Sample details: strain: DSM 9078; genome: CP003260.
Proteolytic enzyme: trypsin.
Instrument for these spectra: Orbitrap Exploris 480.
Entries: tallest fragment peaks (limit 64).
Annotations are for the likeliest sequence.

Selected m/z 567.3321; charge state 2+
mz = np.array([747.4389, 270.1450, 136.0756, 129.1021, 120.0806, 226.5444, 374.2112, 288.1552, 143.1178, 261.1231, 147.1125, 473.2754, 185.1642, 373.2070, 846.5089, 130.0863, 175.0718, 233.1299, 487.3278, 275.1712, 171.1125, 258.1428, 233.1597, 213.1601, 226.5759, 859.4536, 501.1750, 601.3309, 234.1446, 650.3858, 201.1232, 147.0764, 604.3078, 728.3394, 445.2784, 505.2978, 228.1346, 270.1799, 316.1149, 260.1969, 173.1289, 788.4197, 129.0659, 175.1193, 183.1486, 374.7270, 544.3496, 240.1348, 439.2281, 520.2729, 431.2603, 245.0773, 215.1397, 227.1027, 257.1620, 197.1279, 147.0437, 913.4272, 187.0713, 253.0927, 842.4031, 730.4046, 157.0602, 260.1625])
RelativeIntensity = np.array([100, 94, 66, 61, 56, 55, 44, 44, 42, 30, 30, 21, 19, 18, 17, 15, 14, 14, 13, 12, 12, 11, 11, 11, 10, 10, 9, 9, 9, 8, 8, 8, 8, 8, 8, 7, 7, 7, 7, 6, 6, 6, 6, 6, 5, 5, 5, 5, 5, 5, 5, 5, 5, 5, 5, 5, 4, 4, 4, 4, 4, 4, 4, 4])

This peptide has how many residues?
Length: 10 residues.

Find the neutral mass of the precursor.
A neutral mass of 1132.650 Da follows from (m/z − 1.00728) × 2.

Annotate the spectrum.
y1 +K: 147.11
y2 +Q: 275.17
y4 +IV: 487.33
y5 +Y: 650.39
y6 +P: 747.44
y7 +V: 846.51
b2 +SS: 175.07
b3 +I: 288.16
y1-18: 129.10
y1-17: 130.09
y2-18: 257.16
y2-17: 258.14
b2-18: 157.06
b3-18: 270.15
a2: 147.08
a3: 260.16
SI-28 internal: 173.13
IV-28 internal: 185.16
VP internal: 197.13
SI internal: 201.12
IV internal: 213.16
VQ internal: 228.13
PY-28 internal: 233.13
PY internal: 261.12
IVPY internal: 473.28
PYIVQ internal: 601.33
Imm-Y: 136.08

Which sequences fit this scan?
1. SSIVPYIVQK 0.99

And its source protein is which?
Uncharacterized protein (Ferpe_1343, H9UD27), residues 512 to 521.

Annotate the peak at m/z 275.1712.
The peak at m/z 275.1712 is assigned to y2, which represents the last 2 residues (QK), charge 1+.

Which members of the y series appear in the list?
y1, y2, y4, y5, y6 and y7.

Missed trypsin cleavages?
No missed cleavages.